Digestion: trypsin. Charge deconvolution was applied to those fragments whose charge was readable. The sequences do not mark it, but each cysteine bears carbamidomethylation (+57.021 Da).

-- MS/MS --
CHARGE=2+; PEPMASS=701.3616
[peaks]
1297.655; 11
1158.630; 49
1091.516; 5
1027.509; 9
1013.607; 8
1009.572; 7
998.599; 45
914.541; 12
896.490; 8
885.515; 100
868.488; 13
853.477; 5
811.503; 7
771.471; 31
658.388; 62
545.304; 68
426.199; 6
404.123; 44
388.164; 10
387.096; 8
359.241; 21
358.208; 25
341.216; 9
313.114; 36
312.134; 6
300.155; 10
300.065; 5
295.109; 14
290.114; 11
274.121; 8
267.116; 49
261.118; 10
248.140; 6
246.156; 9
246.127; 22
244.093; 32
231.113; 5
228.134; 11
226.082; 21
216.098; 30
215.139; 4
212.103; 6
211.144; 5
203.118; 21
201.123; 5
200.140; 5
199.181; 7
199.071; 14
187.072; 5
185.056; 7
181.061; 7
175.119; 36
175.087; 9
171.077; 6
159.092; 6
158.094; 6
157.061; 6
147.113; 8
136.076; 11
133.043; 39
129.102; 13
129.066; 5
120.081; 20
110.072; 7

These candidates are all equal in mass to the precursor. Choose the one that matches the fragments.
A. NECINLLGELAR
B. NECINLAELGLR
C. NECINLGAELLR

NECINLLGELAR, candidate A.

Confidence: very strong, 99%
Fragment annotation:
133.043	imm. C(cam)
158.094	y1-NH3
175.119	y1
187.072	int GE
200.140	int IN-CO
216.098	a2
226.082	b2-H2O
228.134	int IN
244.093	b2
246.127	int CI-CO
246.156	y2
274.121	int CI
300.155	int LGE
341.216	int INL
359.241	y3
387.096	b3-NH3
388.164	int CIN
404.123	b3
545.304	y5
658.388	y6
771.471	y7
868.488	y8-NH3
885.515	y8
998.599	y9
1158.630	y10